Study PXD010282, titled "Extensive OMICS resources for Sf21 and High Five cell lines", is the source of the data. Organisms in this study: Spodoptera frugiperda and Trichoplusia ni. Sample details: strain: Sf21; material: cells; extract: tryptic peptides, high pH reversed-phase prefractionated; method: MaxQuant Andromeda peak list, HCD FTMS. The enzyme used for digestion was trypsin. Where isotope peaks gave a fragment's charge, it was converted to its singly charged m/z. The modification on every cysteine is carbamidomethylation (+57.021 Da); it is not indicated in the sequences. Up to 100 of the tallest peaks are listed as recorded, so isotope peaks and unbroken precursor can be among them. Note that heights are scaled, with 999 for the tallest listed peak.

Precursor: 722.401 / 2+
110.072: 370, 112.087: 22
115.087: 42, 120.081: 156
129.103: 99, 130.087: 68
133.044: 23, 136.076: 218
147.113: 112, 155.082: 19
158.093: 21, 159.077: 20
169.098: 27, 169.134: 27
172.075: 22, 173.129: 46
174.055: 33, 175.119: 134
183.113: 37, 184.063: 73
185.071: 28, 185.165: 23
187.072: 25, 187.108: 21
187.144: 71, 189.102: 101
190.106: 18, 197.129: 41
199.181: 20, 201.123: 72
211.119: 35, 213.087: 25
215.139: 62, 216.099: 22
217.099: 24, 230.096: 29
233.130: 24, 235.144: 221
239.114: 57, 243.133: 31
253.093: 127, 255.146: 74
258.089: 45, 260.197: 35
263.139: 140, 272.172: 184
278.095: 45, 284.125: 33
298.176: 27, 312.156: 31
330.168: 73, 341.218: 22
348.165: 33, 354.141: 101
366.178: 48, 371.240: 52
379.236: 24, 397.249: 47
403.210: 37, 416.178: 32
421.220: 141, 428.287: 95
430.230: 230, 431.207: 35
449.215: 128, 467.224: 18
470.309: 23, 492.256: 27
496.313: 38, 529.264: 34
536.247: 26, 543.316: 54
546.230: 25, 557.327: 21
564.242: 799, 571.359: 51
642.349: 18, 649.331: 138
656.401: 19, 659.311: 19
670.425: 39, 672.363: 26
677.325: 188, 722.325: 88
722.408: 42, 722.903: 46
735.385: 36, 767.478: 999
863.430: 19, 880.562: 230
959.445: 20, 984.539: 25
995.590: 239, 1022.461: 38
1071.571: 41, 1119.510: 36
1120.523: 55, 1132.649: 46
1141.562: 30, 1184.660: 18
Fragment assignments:
175.119  y1 +R
272.172  y2 +P
371.240  y3 +V
470.309  y4 +V
571.359  y5 +T
670.425  y6 +V
767.478  y7 +P
880.562  y8 +I
995.590  y9 +D
1132.649  y10 +H
312.156  b3 +(pyro)-QVT
449.215  b4 +H
564.242  b5 +D
677.325  b6 +I
158.093  y1-NH3
255.146  y2-NH3
431.207  b4-H2O
546.230  b5-H2O
659.311  b6-H2O
183.113  a2
421.220  a4
536.247  a5
649.331  a6
169.134  internal PV-CO
173.129  internal VT-CO
197.129  internal PV
201.123  internal VT
211.119  internal TH-CO
239.114  internal TH
253.093  internal HD
298.176  internal PVT
354.141  internal THD
366.178  internal HDI
467.224  internal THDI
496.313  internal PVTVV
110.072  immonium H
112.087  immonium R-NH3
Possible identities:
1) (pyro)-QVTHDIPVTVVPR - almost certain
Formula: C65H106N18O19 | Share of listed intensity explained: 59% | Bonds covered: 10 of 12 | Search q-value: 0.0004 | Precursor neutral mass: 1442.787 Da | Residues whose order the peaks leave open: Q1-T3